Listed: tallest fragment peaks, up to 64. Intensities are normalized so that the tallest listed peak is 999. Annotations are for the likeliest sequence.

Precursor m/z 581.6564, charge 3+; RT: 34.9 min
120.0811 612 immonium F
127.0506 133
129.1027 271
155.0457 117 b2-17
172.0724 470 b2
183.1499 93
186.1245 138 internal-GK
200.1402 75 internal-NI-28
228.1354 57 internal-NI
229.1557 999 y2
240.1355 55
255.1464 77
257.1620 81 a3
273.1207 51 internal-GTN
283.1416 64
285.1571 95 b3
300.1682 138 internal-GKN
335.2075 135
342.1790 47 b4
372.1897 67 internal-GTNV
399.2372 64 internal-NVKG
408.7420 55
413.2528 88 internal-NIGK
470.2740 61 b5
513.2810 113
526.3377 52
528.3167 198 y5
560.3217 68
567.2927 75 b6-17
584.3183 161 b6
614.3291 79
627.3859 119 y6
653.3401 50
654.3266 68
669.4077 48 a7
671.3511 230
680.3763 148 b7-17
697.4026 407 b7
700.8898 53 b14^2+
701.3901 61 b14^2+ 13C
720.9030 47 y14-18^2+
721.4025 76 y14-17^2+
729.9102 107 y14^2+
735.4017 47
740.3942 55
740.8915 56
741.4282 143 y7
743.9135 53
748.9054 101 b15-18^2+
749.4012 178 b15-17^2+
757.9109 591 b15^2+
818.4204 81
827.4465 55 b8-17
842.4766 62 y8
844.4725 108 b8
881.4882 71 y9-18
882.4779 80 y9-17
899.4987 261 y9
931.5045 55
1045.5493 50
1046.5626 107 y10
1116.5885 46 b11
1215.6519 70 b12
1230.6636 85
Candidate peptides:
  GNIGKNLFGTNVKGNPI (confidence 99%)
Formula: C77H127N23O23
Error: -0.1 ppm
Share of listed intensity explained: 76%
Bond coverage: 13 of 16
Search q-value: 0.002
Source protein: Microbial anti-inflammatory molecule (FAEPRAA2165_01342, C7H4X2)
Residues: 79-95
Organism: Faecalibacterium duncaniae
Order taken from the database: G1-N2, K13-G14, P16-I17

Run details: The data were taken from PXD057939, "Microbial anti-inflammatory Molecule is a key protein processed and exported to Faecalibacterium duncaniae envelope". Organism: Faecalibacterium duncaniae. Conditions of this sample: strain: A2-165; medium: BHIS-GAC (brain heart infusion, yeast extract, glucose, acetate, cysteine); material: culture supernatant; extract: Oasis HLB solid-phase extraction, 10 kDa filtrate (peptides); time: 25 h (late stationary phase). The analysis was done without digesting the sample with a protease. The fragmentation method was HCD, and the measurements were made on Orbitrap Fusion Lumos.